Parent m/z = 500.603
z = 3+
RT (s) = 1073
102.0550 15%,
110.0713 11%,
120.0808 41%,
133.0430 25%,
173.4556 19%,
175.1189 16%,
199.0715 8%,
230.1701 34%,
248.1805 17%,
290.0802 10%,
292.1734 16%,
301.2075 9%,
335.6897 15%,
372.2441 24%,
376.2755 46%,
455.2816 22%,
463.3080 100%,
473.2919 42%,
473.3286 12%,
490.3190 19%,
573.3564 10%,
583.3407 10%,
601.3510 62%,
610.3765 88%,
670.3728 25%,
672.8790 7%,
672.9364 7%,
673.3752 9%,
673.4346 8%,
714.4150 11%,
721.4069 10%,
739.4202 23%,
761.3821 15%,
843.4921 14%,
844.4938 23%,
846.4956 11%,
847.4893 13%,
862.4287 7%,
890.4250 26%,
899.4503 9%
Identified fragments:
m/z 463.3080: y2
m/z 610.3765: y3
m/z 601.3510: b4
m/z 376.2755: y1
m/z 473.2919: b3
m/z 120.0808: immonium F
m/z 230.1701: intact tag
m/z 890.4250: b6
m/z 133.0430: immonium C(cam)
m/z 372.2441: b2
m/z 739.4202: y4
m/z 455.2816: b3-H2O
m/z 102.0550: immonium E
m/z 761.3821: b5
m/z 290.0802: C(+57.02)E internal
m/z 583.3407: b4-H2O
m/z 573.3564: a4
m/z 721.4069: y4-H2O
m/z 899.4503: y5
m/z 301.2075: b1
m/z 862.4287: a6
Assignment: (+229.16)-AATQC(+57.02)EFSK(+229.16)
Confidence: confident, 99%
Other possibilities: none
PTMs: a TMT 6/10/11-plex tag on the N-terminus, carbamidomethylation on C5 and a TMT 6/10/11-plex tag on K9; Bond coverage: 8 of 8; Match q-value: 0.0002; From protein: DCN1-like protein 1 (DCUN1D1, Q96GG9); Neutral mass: 1498.787 Da; Stretches of unproven order: none

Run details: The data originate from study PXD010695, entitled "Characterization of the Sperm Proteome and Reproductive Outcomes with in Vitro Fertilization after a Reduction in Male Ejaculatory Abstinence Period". Sample source (organism): Homo sapiens. Recorded for this sample: material: sperm from semen; clinical group: normal. The proteins were cleaved with trypsin. The instrument in this experiment was Orbitrap Fusion; ions were fragmented by HCD.